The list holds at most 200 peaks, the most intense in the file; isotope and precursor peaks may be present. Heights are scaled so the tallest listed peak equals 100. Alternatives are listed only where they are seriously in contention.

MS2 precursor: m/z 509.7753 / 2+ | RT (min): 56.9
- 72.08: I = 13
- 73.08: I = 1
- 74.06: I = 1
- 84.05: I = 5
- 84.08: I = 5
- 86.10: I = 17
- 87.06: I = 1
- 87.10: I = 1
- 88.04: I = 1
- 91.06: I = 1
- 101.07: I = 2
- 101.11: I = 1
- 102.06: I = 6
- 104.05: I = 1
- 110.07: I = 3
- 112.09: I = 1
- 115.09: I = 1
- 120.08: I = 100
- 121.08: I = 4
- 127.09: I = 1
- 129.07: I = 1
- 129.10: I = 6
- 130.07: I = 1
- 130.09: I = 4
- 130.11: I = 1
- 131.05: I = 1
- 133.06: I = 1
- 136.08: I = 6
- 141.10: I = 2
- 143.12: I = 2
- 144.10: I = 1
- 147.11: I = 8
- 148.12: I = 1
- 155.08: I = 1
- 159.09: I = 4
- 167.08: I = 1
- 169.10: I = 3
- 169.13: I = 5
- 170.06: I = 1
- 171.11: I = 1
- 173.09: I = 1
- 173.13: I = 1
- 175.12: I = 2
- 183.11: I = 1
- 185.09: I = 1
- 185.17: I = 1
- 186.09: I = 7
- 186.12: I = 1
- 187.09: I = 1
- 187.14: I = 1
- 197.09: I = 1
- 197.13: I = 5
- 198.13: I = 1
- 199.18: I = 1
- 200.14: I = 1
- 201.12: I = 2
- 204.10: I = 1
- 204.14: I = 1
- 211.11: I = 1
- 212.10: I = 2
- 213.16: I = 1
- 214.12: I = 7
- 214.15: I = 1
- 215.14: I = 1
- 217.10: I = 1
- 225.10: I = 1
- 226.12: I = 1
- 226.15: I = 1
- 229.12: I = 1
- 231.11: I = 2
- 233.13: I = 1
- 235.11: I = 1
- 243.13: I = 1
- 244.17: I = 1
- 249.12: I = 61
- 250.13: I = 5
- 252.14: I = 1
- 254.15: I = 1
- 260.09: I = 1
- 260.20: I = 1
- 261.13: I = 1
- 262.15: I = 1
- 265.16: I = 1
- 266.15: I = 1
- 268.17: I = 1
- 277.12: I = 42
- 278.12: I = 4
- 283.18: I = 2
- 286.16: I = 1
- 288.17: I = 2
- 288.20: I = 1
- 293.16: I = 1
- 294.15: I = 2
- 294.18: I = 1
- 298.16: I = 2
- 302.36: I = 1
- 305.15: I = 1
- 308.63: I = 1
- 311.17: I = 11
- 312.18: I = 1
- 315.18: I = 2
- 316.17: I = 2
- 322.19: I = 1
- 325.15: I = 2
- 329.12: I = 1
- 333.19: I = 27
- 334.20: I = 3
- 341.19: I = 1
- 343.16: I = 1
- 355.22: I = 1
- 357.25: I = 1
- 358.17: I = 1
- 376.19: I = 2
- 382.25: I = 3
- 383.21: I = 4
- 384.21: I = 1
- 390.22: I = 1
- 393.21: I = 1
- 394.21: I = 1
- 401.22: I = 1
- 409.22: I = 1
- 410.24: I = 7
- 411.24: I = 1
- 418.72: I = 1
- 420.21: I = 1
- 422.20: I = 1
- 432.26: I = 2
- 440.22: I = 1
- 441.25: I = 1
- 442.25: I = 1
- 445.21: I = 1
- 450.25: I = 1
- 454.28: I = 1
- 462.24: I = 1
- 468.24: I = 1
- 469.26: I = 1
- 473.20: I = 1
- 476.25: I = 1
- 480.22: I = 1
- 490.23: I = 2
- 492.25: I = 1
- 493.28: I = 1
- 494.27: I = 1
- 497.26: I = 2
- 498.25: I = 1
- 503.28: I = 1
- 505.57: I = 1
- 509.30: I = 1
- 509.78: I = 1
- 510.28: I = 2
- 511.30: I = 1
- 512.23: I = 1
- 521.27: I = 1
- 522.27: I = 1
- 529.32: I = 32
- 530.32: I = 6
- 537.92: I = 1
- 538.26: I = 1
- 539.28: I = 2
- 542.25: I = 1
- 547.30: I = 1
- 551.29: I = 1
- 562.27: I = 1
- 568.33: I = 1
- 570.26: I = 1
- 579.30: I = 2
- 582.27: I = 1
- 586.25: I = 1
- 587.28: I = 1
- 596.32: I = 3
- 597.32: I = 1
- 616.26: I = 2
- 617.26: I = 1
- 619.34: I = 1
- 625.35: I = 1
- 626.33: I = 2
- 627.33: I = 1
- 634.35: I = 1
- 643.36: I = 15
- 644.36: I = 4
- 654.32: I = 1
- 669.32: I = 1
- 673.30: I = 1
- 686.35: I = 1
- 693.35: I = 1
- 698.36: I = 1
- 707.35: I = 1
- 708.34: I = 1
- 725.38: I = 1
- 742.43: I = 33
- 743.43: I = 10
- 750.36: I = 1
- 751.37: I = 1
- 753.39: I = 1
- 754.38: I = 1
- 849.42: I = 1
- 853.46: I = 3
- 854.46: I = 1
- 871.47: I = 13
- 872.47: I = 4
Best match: FEVNPVWK
Confidence: very high
Modifications: none | Formula: C50H71N11O12 | Precursor error: +7.5 ppm | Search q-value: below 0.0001 | From protein: CTP synthase 1 (CTPS1, P17812) | Position in protein: 482-489 | Taxon: Homo sapiens | Residues whose order the peaks leave open: none
Peak identities:
ion	m/z
V immonium	72.08
V immonium 13C	73.08
E-H2O immonium	84.05
K-NH3 immonium	84.08
N immonium	87.06
K immonium	101.11
E immonium	102.06
F immonium	120.08
F immonium 13C	121.08
y1-H2O	129.10
y1-NH3	130.09
y1-H2O 13C	130.11
y1	147.11
y1 13C	148.12
W immonium	159.09
int. PV-CO	169.13
int. PV	197.13
int. PV 13C	198.13
int. EV-CO	201.12
int. EV-H2O	211.11
int. NP	212.10
int. VN	214.12
int. EV	229.12
a2	249.12
a2 13C	250.13
y4++	265.16
b2	277.12
b2 13C	278.12
int. VW	286.16
int. VNP	311.17
int. VNP 13C	312.18
y2-H2O	315.18
y2-NH3	316.17
y5++	322.19
int. EVN-H2O	325.15
y2	333.19
y2 13C	334.20
int. EVN	343.16
b3-H2O	358.17
b3	376.19
int. PVW	383.21
int. PVW 13C	384.21
int. VNPV	410.24
int. VNPV 13C	411.24
y3	432.26
int. EVNP	440.22
a4	462.24
b4-NH3	473.20
b4	490.23
int. NPVW	497.26
y4	529.32
y4 13C	530.32
b5-NH3	570.26
b5	587.28
y5-NH3	626.33
y5-NH3 13C	627.33
y5	643.36
y5 13C	644.36
b6	686.35
y6	742.43
y6 13C	743.43
y7-H2O	853.46
y7	871.47
y7 13C	872.47

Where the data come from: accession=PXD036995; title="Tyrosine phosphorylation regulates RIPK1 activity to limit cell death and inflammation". The sample material stems from Homo sapiens. The sample: strain: HEK293T; material: cells; genotype: overexpression of Flag-tagged human RIPK1; treatment: anti-Flag pull-down of Flag-RIPK1; extract: anti-Flag immunoprecipitate, in-gel tryptic digest. The protein sample was treated with trypsin for digestion. Precursors were fragmented using HCD; instrument: Orbitrap Fusion.